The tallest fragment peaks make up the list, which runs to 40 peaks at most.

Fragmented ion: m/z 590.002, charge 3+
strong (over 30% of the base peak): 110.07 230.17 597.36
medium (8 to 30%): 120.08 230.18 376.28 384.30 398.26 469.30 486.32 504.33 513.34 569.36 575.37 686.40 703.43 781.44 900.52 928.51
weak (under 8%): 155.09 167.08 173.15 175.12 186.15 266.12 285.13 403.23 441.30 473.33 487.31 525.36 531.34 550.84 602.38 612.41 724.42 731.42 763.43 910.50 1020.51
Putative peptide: (tmt)-PAAQPSFHQAQK(tmt)
Match probability: 99%
Modified residues: a TMT 6/10/11-plex tag on the N-terminus and a TMT 6/10/11-plex tag on K12 | Share of listed intensity explained: 80% | Order taken from the database: P1-A2, P5-S6
Peaks accounted for:
immonium H	110.07
immonium F	120.08
cleaved tag	230.17
int. HQ	266.12
int. FH	285.13
y1	376.28
b2	398.26
a3	441.30
b3	469.30
y2-H2O	486.32
y2-NH3	487.31
y2	504.33
a4	569.36
y3	575.37
b4	597.36
y4-NH3	686.40
y4	703.43
b6-H2O	763.43
b6	781.44
a7	900.52
b7-H2O	910.50
b7	928.51

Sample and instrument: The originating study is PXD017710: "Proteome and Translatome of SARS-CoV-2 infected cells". Sample: Homo sapiens. The sample: run type: fraction series; material: cells; fraction: 7. The digest was prepared with trypsin. The fragmentation method was HCD, and the measurements were made on Q Exactive HF.